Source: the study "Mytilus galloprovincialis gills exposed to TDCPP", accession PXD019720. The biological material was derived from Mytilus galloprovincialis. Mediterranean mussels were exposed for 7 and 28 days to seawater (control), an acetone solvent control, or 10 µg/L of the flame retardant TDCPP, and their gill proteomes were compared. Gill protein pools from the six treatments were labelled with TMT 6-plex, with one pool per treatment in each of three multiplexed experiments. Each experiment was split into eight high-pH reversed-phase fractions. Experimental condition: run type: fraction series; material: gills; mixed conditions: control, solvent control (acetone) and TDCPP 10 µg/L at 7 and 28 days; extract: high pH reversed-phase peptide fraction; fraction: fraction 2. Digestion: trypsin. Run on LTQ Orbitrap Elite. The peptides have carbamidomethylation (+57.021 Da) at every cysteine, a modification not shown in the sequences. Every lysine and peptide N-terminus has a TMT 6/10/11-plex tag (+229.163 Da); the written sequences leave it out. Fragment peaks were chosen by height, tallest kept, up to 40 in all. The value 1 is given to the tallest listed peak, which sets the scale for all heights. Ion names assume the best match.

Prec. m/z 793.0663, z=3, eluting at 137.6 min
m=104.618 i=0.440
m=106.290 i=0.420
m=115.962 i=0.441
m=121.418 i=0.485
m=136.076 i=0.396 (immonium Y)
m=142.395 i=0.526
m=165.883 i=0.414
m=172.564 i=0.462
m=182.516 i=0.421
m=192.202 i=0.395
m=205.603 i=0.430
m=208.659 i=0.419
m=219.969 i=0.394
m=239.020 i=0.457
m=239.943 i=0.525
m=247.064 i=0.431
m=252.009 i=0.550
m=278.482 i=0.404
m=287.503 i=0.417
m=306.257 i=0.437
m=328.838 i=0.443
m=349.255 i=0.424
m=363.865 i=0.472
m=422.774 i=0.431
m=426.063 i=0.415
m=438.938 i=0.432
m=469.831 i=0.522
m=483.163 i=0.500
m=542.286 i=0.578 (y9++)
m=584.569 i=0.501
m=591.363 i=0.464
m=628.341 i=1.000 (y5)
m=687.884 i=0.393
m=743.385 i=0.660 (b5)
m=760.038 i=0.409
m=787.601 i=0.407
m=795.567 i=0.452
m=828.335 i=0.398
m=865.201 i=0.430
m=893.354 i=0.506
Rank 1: GNIDNYSVDSEVNIPEVQR - 60%